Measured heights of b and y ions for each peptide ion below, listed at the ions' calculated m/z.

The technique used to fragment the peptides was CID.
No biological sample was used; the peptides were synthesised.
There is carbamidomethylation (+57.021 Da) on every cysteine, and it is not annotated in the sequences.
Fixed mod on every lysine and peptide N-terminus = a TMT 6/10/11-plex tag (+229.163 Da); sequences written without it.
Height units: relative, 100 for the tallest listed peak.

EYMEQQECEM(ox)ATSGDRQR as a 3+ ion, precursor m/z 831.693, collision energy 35
631.327 25 y5
782.359 100 b4
1159.980 25 b17^2
1167.519 25 b7

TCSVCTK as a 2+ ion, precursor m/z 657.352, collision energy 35
331.218 32 b1
376.276 58 y1
477.323 37 y2
491.249 26 b2
492.246 5 y6^2
578.281 79 b3
637.354 100 y3
677.349 47 b4
736.422 42 y4
823.455 58 y5
837.380 42 b5
938.427 32 b6
983.485 100 y6

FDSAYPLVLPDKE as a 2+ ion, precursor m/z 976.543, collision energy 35
377.239 5 b1
492.266 33 b2
505.318 55 y2
521.821 1 y7^2
570.347 3 y8^2
579.298 13 b3
620.345 6 y3
650.335 38 b4
651.879 7 y9^2
687.398 2 y10^2
717.398 74 y4
730.914 2 y11^2
788.427 9 y12^2
813.398 100 b5
830.482 51 y5
903.016 49 b12^2
910.451 14 b6
929.551 16 y6
1023.535 18 b7
1042.635 6 y7
1122.603 51 b8
1139.687 96 y8
1235.687 47 b9
1302.751 22 y9
1332.740 1 b10
1373.788 5 y10
1447.767 31 b11
1460.820 28 y11
1575.847 6 y12

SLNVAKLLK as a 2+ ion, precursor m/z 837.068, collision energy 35
317.202 21 b1
376.276 100 y1
430.286 19 b2
480.355 6 y4^2
489.360 65 y2
515.873 18 y5^2
536.350 30 b6^2
544.329 67 b3
565.407 8 y6^2
592.892 40 b7^2
602.444 57 y3
622.429 23 y7^2
643.398 51 b4
649.434 44 b8^2
678.971 25 y8^2
714.435 36 b5
959.702 52 y4
1030.739 99 y5
1071.693 64 b6
1129.807 29 y6
1184.777 61 b7
1243.850 38 y7
1297.861 73 b8
1356.934 18 y8

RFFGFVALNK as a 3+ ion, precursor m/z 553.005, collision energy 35
193.639 2 b1^2
302.205 2 y3^2
369.218 3 b4^2
376.276 20 y1
442.753 16 b5^2
489.303 5 y7^2
490.319 71 y2
492.287 39 b6^2
527.805 100 b7^2
533.340 3 b2
584.347 45 b8^2
603.403 40 y3
641.369 33 b9^2
674.440 34 y4
737.430 1 b4
773.508 4 y5
884.498 9 b5
977.598 1 y7
983.566 8 b6
1054.604 10 b7
1167.688 2 b8

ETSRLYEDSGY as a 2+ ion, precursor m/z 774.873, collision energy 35
359.213 3 b1
408.742 1 b5^2
460.260 1 b2
490.274 2 b6^2
547.292 1 b3
554.795 12 b7^2
612.309 100 b8^2
655.825 5 b9^2
684.336 30 b10^2
703.394 2 b4
979.541 1 b6
1089.485 2 y9
1190.532 4 y10
1223.611 1 b8

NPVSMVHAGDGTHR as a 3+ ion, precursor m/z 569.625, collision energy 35
175.119 7 y1
312.178 3 y2
344.213 12 b1
357.170 2 y7^2
413.226 5 y3
425.699 67 y8^2
441.266 2 b2
470.247 49 y4
475.234 14 y9^2
497.771 100 b7^2
533.289 76 b8^2
540.334 24 b3
561.800 20 b9^2
584.270 2 y11^2
585.274 8 y5
619.313 51 b10^2
627.366 17 b4
633.804 3 y12^2
642.295 76 y6
647.824 4 b11^2
682.330 10 y13^2
698.348 3 b12^2
713.333 88 y7
758.407 52 b5
766.878 17 b13^2
850.391 37 y8
857.475 85 b6
949.460 3 y9
1167.532 1 y11

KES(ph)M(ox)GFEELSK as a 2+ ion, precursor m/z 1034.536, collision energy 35
376.276 50 y1
417.742 2 y5^2
463.308 32 y2
491.276 2 y6^2
519.787 1 y7^2
544.267 3 b5^2
576.392 49 y3
587.428 56 b1
617.801 4 b6^2
676.804 3 y9^2
705.434 54 y4
716.471 100 b2
741.325 5 y10^2
746.843 1 b8^2
803.385 13 b9^2
834.477 22 y5
846.901 68 b10^2
883.469 6 b3
981.545 17 y6
1038.567 11 y7
1087.526 6 b5
1185.602 54 y8
1234.594 7 b6
1352.601 32 y9
1363.637 31 b7
1481.643 2 y10
1492.680 27 b8
1605.764 12 b9
1692.796 3 b10